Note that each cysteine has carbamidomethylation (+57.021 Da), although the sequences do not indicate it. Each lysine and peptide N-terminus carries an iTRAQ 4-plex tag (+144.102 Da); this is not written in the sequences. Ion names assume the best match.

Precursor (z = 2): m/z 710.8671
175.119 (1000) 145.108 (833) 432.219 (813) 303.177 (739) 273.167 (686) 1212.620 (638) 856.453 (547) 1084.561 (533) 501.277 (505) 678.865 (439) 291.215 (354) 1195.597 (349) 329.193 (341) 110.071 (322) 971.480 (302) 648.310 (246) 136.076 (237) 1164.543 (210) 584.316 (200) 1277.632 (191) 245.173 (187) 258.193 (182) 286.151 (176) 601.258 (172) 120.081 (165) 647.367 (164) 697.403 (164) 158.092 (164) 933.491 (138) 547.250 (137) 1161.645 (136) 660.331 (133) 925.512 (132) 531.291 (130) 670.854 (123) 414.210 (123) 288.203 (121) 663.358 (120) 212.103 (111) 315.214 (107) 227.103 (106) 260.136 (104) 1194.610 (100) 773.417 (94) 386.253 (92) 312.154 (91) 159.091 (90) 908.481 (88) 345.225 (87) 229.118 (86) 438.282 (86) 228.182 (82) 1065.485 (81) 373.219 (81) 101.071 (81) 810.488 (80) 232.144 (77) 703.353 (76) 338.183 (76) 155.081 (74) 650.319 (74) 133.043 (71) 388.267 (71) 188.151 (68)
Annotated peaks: 175.119 is y1 | 303.177 is y2 | 432.219 is y3 | 547.250 is y4 | 660.331 is y5 | 773.417 is y6 | 273.167 is b1 | 386.253 is b2 | 501.277 is b3 | 648.310 is b4 | 158.092 is y1-17 | 286.151 is y2-17 | 414.210 is y3-18 | 856.453 is y7-64 | 971.480 is y8-64 | 1084.561 is y9-64 | 584.316 is b4-64 | 697.403 is b5-64 | 810.488 is b6-64 | 925.512 is b7-64 | 245.173 is a1 | 678.865 is prec-64(2+) | 101.071 is imm Q | 145.108 is cleaved tag
ID: QLDM(+15.99)ILDEQR
Certainty: secure, 99%
Molecular formula: C56[13C]3H101N16[15N]O21S
Theoretical neutral mass: 1419.7150 Da
Precursor mass error: +3.3 ppm
Backbone bonds with an ion: 9 of 9
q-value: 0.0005
Protein: Protein ERGIC-53 (Lman1, Q9D0F3)
Neutral mass: 1419.720 Da
Order not fixed by the main ion series: none

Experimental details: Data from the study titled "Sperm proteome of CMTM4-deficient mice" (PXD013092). The sample was sourced from Mus musculus. Sample details: material: sperm; itraq mix: Cmtm4 knockout and wild type. Digestion was done with trypsin. The experiment used Q Exactive as its mass spectrometer.